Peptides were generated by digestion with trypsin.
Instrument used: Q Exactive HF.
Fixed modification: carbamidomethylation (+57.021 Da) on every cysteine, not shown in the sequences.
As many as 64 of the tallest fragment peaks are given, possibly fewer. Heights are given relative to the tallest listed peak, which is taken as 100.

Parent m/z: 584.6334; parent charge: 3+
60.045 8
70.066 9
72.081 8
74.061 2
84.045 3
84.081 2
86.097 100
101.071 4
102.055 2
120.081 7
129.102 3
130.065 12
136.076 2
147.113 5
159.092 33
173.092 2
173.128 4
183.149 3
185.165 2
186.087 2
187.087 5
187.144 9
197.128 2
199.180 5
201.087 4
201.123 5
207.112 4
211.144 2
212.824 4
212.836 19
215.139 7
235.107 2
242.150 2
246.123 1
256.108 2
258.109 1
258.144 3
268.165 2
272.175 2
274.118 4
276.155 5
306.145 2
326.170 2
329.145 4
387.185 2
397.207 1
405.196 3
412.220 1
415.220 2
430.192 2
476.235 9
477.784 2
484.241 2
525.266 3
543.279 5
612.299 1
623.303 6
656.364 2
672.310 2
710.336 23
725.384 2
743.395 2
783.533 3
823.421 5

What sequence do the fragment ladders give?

The precursor, m/z 584.6334 with charge state 3+, has neutral mass 1750.878 Da.

y series, read from the C-terminus, starting from water plus a proton (19.018):
y1 147.113: +128.095 = K
y2 276.155: +129.042 = E
y3 405.196: +129.041 = E
y4 476.235: +71.039 = A
y5 623.303: +147.068 = F
y6 710.336: +87.033 = S
y7 823.421: +113.085 = L/I
Mass difference, last y ion to MH+: 928.46 = a gap, left open

The b-ion series, read from the N-terminus, with a start of 1.007 (one proton):
b2 215.139: +214.132 = possibly L/I + T (order not shown)
b4 415.220: +200.081 = possibly A + E (order not shown)
b5 543.279: +128.059 = Q
b6 656.364: +113.085 = L/I
b7 743.395: +87.031 = S

From b 743.395, y 823.421 and the neutral mass: 186.08 = W

What the steps support is (214.132 Da)(200.081 Da)QLSWLSFAEEK; they leave the rest open. Leu and Ile weigh the same, so both are written L.

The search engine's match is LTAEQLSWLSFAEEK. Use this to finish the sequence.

214.132 Da is LT, whose residues add up to 214.132.
200.081 Da is AE, whose residues add up to 200.080.
Its calculated mass is 1750.878 Da, and the precursor gives 1750.878.

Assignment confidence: 0.99
Labelled peaks:
ion	m/z
imm. L/I	86.097
imm. W	159.092
y6	710.336
y4	476.235
a2	187.144
imm. S	60.045
imm. F	120.081
b2	215.139
y5	623.303
b5	543.279
y2	276.155
internal LS	201.123
y7	823.421
y1	147.113
imm. Q	101.071
internal SW	274.118
internal SF-CO	207.112
internal AEQ	329.145
internal AE	201.087
internal LS-CO	173.128
imm. E-H2O	84.045
y2-H2O	258.144
y1-H2O	129.102
y3	405.196
b5-H2O	525.266
y3-H2O	387.185
b3-H2O	268.165
b7-H2O	725.384
internal QL	242.150
b7	743.395
internal SF	235.107
internal SW-H2O	256.108
imm. E	102.055
internal TAEQ	430.192
imm. K-NH3	84.081
b2-H2O	197.128
b6	656.364
b4	415.220
y1++	74.061
internal TA	173.092
internal SFA	306.145
internal SW-CO	246.123
internal EQ	258.109
b4-H2O	397.207